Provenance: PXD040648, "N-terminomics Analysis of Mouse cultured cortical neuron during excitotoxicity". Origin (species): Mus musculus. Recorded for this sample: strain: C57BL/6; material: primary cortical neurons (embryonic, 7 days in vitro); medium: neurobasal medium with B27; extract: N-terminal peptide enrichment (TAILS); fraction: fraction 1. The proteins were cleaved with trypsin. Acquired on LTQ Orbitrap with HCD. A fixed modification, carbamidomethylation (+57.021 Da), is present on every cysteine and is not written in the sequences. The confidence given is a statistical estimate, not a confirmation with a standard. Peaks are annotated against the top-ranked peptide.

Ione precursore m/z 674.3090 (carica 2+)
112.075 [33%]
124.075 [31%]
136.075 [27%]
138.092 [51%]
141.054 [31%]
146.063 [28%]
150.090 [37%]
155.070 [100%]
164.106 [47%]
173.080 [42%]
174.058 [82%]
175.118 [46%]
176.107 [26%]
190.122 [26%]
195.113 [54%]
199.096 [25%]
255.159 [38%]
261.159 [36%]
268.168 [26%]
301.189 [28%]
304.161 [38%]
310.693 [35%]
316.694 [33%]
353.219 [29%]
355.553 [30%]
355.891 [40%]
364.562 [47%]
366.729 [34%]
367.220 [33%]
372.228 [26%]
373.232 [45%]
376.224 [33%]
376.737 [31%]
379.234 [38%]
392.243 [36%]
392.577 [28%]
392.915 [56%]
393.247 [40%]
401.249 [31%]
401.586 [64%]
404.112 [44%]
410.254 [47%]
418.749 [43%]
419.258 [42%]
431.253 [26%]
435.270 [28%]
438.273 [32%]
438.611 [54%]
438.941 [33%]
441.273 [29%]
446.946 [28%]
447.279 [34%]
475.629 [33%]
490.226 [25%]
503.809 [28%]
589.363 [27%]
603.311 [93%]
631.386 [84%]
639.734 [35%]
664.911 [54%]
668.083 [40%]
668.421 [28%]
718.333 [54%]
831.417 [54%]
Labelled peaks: y1 (175.118) | y2 (304.161) | y4 (490.226) | y5 (603.311) | y6 (718.333) | y7 (831.417) | b1 (174.058) | b3 (404.112) | a1 (146.063)
Top candidate: [Acetyl]-MDDLLDLGEER
Probability: 99%
Calculated mass: 1346.6024 Da
Cleavages seen: 8 of 10
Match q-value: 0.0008
Protein match: Intraflagellar transport protein 43 homolog (Ift43, Q9DA69)
Species: Mus musculus